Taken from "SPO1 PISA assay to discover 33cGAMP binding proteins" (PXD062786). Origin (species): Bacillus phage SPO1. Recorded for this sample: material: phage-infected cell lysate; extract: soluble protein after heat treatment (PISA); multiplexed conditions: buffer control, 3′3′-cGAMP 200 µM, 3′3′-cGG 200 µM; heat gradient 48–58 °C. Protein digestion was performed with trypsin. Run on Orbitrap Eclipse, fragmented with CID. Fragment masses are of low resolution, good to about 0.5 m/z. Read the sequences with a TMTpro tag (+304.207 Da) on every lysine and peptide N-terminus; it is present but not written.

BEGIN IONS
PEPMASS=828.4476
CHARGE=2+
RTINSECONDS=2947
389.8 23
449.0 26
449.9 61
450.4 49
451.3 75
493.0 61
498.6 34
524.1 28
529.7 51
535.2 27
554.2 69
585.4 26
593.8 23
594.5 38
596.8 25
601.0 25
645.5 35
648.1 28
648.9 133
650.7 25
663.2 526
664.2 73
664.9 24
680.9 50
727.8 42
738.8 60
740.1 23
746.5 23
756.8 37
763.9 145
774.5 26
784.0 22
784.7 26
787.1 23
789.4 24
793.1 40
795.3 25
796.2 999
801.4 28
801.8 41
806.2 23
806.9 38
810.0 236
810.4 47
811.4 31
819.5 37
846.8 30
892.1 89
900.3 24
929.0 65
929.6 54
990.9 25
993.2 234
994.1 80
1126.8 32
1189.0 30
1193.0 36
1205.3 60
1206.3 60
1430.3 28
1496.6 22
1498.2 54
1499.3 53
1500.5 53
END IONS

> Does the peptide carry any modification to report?
Reportable modification: yes; oxidation on M2.

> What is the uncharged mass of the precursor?
The value is 1654.881 Da, the product of (m/z − 1.00728) and 2.

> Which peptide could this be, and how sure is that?
AM[+15.9949]AAVGGDPDK (90%)

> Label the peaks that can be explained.
451.3 [y1] | 663.2 [y3] | 892.1 [y6] | 993.2 [b8] | 1205.3 [b10] | 664.2 [y3 13C] | 994.1 [b8 13C]

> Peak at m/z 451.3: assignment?
m/z 451.3 is labelled y1, which refers to the last residue (K), charge 1+.